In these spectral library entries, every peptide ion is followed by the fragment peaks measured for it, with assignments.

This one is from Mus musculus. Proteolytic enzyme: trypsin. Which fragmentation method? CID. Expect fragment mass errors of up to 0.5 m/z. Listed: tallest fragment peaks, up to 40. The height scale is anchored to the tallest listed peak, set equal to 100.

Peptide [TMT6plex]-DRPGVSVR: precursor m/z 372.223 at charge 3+
158.02 8 y1-NH3
175.02 15 y1
221.23 8
230.27 54
237.18 9
251.17 50 b2++
285.61 7
291.35 10
307.62 14 y6++
343.92 10
345.13 15 b1
352.51 29
355.02 8
355.99 100
357.19 7
358.10 11
361.13 36 y3
362.21 17
363.67 34
366.24 38 parent-H2O+++
367.87 9
376.19 12
385.84 26 y7++
421.31 30 b6++
433.10 6
443.23 6 y4-NH3
455.67 6
456.59 41
457.26 7
459.03 16
460.13 11
464.13 11
470.75 53 b7++
478.92 27
480.06 70
484.09 11
514.73 46
517.22 12 y5
614.17 30 y6
638.06 14
How sure: confident

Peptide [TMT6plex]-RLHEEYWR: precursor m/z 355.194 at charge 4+
136.17 17 immonium Y
159.05 4 immonium W
172.64 4
175.15 14 y1
246.56 3
255.89 9 b4+++
262.87 15 y3++
267.04 19
289.63 27
292.83 4
298.88 65 b5+++
304.84 6
318.77 79 b3++
328.67 13
334.37 5
337.92 10
339.14 4
343.88 27
344.71 5
346.23 31
347.17 3
348.60 8
349.78 4
350.71 78 parent-H2O++++
351.34 5
361.13 55 y2
362.21 5 y2 13C
369.19 7
376.21 6
382.48 6
383.36 21 b4++
399.91 6
405.89 5
433.78 4
447.72 100 b5++
453.85 3
454.77 4
524.13 30 y3
525.09 4 y3 13C
529.37 14 b6++
How sure: confident